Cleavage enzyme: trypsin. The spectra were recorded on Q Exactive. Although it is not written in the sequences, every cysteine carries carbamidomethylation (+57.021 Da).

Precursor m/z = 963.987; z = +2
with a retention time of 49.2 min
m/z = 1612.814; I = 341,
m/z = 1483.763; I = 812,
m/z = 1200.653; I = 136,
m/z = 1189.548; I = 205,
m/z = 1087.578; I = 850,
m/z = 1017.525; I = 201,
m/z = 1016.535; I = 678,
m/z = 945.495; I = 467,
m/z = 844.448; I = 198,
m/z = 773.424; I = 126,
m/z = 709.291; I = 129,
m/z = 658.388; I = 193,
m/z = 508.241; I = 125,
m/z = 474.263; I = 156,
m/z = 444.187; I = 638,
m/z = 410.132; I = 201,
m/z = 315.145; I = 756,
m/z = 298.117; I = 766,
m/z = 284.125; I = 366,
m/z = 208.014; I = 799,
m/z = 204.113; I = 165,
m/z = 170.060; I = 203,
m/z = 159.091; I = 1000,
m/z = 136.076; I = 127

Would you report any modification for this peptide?
Nope.

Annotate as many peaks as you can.
imm. W at 159.091, internal PAD at 284.125, b2-NH3 at 298.117, b2 at 315.145, b3 at 444.187, y5 at 474.263, y7 at 658.388, b6-H2O at 709.291, y8 at 773.424, y9 at 844.448, y10 at 945.495, y11 at 1016.535, y12 at 1087.578, y13 at 1200.653, y16 at 1483.763, y17 at 1612.814

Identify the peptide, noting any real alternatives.
WQEPADIAATADALNAAAK, 0.90

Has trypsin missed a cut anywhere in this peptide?
There are none.

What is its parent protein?
Xylose isomerase (RAM_29975, A0A9R0P1F3), residues 94 to 112.